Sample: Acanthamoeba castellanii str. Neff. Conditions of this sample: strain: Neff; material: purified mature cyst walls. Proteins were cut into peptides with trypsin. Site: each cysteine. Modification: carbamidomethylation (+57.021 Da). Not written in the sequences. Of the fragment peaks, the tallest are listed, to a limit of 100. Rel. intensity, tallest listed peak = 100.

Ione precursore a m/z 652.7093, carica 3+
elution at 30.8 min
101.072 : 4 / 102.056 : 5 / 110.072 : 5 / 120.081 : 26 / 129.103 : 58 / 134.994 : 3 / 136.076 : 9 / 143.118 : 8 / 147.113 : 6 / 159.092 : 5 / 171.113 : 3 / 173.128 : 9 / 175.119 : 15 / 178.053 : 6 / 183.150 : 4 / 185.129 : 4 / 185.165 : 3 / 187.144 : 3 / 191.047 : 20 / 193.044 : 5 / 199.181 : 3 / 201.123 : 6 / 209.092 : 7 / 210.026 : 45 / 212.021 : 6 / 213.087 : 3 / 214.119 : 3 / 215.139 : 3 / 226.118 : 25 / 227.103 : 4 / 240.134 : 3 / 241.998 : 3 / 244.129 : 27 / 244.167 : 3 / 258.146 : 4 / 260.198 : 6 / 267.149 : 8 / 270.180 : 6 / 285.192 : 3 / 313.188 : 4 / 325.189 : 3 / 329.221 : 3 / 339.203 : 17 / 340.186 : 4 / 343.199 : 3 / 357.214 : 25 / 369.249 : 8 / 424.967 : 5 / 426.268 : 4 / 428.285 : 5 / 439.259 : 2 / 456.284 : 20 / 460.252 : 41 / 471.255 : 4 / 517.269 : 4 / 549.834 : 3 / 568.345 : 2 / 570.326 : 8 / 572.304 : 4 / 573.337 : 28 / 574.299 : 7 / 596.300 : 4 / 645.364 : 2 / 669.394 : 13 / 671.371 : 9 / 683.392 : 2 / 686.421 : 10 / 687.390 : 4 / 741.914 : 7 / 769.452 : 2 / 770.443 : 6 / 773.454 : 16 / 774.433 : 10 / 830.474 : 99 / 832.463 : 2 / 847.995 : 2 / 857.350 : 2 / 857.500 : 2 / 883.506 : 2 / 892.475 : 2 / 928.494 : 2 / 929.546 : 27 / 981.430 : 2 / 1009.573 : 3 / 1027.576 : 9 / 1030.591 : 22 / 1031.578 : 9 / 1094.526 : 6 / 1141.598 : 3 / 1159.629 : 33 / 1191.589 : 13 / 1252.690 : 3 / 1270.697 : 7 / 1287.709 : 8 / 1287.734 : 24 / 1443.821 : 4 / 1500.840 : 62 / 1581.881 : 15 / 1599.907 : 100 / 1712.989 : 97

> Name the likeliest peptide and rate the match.
DKLVGGVKETVGSLLGVER
Confidence in the match: 0.99

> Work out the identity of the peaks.
* 102.056 = imm. E
* 143.118 = internal LG-CO
* 171.113 = internal LG
* 173.128 = internal TV-CO
* 175.119 = y1+
* 201.123 = internal TV
* 214.119 = internal VGG
* 226.118 = b2-H2O+
* 227.103 = b2-NH3+
* 240.134 = internal KE-H2O
* 244.129 = b2+
* 258.146 = internal KE
* 270.180 = internal LVG
* 285.192 = internal GVK
* 313.188 = internal VGGV
* 329.221 = a3+
* 339.203 = b3-H2O+
* 340.186 = b3-NH3+
* 357.214 = b3+
* 428.285 = a4+
* 439.259 = b4-NH3+
* 456.284 = b4+
* 460.252 = y4+
* 570.326 = b6+
* 573.337 = y5+
* 669.394 = b7+
* 683.392 = b14-H2O++
* 686.421 = y6+
* 741.914 = y15-H2O++
* 773.454 = y7+
* 830.474 = y8+
* 847.995 = y17-H2O++
* 929.546 = y9+
* 1009.573 = b10-H2O+
* 1027.576 = b10+
* 1030.591 = y10+
* 1159.629 = y11+
* 1252.690 = b13-H2O+
* 1270.697 = b13+
* 1287.734 = y12+
* 1443.821 = y14+
* 1500.840 = y15+
* 1599.907 = y16+
* 1712.989 = y17+

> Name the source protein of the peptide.
WH2 motif domain containing protein (ACA1_127630, L8GE17), residues 19 to 37.